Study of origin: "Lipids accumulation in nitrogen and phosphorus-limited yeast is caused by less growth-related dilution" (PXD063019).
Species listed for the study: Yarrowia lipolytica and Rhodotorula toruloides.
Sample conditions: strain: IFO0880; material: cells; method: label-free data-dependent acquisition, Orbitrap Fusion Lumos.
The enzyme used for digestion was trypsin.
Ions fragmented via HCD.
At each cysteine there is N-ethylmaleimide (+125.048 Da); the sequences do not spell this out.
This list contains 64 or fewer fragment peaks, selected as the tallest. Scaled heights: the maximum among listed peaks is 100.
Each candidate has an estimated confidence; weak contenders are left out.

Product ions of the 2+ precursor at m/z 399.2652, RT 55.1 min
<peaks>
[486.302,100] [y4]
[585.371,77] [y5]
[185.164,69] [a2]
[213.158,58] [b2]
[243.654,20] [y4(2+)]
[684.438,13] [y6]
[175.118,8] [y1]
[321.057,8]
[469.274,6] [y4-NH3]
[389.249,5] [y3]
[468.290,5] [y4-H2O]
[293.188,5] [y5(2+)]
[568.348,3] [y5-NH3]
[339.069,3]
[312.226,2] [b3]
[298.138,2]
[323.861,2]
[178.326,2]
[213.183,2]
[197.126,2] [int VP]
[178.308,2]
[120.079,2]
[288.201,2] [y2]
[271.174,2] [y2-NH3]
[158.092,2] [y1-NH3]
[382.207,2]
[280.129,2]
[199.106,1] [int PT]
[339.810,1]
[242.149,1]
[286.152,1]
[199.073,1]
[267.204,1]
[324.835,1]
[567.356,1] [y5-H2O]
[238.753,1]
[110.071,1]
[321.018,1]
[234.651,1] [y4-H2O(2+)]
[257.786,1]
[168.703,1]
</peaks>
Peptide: LVVPTLR 99%
Modifications: none | Chemical formula: C37H68N10O9 | Calculated monoisotopic mass: 796.5171 Da | Bonds covered: 6 of 6 | Precursor neutral mass: 796.516 Da | Stretches of unproven order: none